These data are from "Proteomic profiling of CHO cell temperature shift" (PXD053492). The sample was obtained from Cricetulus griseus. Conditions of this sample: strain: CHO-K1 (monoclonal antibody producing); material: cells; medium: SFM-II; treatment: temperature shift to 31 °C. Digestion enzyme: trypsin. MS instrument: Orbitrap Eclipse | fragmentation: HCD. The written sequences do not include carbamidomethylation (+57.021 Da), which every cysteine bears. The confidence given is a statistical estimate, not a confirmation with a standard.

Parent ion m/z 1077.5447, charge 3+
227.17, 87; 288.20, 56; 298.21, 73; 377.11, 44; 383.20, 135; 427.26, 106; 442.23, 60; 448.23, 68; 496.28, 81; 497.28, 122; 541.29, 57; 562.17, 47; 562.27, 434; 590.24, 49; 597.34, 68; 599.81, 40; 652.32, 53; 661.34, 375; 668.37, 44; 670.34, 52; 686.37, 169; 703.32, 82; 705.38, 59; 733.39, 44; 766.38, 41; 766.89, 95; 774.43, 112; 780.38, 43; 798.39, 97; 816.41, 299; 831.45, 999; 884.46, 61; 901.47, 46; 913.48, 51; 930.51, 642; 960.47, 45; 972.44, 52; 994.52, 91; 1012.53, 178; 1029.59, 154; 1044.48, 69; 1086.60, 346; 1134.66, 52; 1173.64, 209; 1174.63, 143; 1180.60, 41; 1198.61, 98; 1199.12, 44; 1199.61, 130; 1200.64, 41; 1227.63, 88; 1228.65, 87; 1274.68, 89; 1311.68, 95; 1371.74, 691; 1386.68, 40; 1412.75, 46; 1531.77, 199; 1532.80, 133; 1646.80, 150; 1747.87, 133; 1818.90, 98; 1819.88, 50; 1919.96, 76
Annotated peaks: 288.20 = y2 | 448.23 = y3 | 562.27 = y4 | 661.34 = y5 | 774.43 = y6 | 831.45 = y7 | 930.51 = y8 | 1029.59 = y9 | 1086.60 = y10 | 1173.64 = y11 | 1274.68 = y12 | 1371.74 = y13 | 686.37 = y13 2+ | 1531.77 = y14 | 766.38 = y14 2+ | 1646.80 = y15 | 1747.87 = y16 | 1818.90 = y17 | 1919.96 = y18 | 960.47 = y18 2+ | 227.17 = b2 | 298.21 = b3 | 427.26 = b4 | 816.41 = b8 | 913.48 = b9 | 1012.53 = b10 | 1198.61 = b11 | 1311.68 = b12 | 1412.75 = b13 | 1199.12 = y22-H2O 2+ | 1199.61 = y22-NH3 2+ | 496.28 = b5-H2O | 670.34 = b7-H2O | 798.39 = b8-H2O | 994.52 = b10-H2O | 1180.60 = b11-H2O | 377.11 = int TDC | 442.23 = int PTSGV | 541.29 = int PTSGVV | 597.34 = int PVWLT | 668.37 = int PVWLTA
Proposed peptide: ILAESSSQPVWLTATDCPTSGVVGLVNCLR
Confidence in the match: very high, 99%
Modified residues: only the fixed ones
Elemental formula: C139H228N38O46S2
Share of listed intensity explained: 81%
Bonds covered: 24 of 29
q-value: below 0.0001
Order not fixed by the main ion series: S5-Q8, L29-R30